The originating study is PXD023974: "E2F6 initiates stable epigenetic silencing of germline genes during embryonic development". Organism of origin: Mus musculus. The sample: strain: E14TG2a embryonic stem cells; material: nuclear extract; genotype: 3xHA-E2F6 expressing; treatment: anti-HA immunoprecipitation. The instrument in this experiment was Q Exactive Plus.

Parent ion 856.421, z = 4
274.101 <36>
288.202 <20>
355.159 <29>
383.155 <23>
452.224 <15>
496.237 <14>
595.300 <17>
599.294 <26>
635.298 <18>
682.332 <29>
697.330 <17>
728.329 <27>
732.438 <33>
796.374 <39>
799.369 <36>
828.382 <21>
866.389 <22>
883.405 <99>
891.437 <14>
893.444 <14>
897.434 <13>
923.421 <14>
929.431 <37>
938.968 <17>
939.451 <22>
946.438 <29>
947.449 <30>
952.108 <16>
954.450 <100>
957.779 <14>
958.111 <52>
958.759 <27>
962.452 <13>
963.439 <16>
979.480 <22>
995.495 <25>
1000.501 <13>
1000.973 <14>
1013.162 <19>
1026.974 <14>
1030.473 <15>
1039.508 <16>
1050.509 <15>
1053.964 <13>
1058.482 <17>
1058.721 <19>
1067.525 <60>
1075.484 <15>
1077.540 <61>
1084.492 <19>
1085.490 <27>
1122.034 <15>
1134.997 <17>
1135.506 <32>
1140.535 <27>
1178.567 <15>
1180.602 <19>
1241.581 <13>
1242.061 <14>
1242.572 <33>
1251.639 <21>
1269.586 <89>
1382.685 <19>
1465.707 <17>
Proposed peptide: not identified
Measured neutral mass: 3421.655 Da